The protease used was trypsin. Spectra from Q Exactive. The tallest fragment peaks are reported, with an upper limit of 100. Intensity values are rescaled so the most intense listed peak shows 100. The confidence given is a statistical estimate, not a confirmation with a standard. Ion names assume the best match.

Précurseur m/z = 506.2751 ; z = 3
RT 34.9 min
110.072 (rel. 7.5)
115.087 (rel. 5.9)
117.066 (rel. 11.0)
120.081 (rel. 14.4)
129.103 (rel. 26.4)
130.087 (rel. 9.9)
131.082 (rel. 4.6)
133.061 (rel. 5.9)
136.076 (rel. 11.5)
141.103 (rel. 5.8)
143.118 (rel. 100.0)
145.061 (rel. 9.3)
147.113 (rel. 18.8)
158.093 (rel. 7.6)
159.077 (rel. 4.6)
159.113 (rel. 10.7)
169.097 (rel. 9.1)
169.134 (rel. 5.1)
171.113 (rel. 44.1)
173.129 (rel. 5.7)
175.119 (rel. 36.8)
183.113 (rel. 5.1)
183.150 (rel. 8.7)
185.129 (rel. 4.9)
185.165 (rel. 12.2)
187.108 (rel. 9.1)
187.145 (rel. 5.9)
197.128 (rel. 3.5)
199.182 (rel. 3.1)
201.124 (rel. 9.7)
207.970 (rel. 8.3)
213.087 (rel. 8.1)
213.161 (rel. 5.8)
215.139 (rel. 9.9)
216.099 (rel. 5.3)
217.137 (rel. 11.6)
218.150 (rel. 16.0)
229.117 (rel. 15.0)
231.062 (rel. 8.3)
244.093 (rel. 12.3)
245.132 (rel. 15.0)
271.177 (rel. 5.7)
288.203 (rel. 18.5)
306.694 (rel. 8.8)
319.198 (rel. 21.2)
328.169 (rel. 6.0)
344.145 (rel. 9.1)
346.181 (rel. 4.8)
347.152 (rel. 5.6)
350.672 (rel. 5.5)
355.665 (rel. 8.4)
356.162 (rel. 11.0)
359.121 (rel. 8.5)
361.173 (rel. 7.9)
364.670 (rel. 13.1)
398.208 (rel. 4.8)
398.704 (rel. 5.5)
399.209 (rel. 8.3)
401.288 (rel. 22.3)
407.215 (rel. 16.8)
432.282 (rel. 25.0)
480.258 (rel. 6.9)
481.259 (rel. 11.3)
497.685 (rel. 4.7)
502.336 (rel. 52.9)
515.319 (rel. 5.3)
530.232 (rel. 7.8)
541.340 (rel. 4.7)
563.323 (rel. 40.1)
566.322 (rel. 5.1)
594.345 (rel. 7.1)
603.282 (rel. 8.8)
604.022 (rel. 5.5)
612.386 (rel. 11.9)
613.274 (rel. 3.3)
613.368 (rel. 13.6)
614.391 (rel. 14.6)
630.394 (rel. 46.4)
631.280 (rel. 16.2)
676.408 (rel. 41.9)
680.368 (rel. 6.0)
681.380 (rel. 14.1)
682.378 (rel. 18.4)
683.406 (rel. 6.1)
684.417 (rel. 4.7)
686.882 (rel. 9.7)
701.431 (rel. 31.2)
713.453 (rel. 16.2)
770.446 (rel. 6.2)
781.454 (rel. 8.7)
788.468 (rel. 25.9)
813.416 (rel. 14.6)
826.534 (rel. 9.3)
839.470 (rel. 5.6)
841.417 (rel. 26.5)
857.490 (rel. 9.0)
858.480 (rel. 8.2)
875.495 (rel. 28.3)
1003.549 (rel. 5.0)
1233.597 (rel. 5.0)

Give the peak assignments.
y1	147.113
y2	218.150
y3	319.198
y4	432.282
y5	563.323
y6	676.408
y12^2+	686.882
b2	145.061
b5	530.232
b6	631.280
b7^2+	364.670
b8	841.417
y1-18	129.103
y1-17	130.087
y2-17	201.124
b6-18	613.274
b7-18^2+	355.665
a2	117.066
a6	603.282
internal MLT-18	328.169
internal MLT	346.181

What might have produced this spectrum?
GSNDRTPIIMLTAK
Match probability: 0.99
Other candidates: none found

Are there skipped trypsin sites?
Number missed: 1, directly after R5.

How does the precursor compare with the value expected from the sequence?
The m/z calculates to 506.2766, so the error is -2.9 ppm.

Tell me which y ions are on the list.
y1, y2, y3, y4, y5, y6 and y12.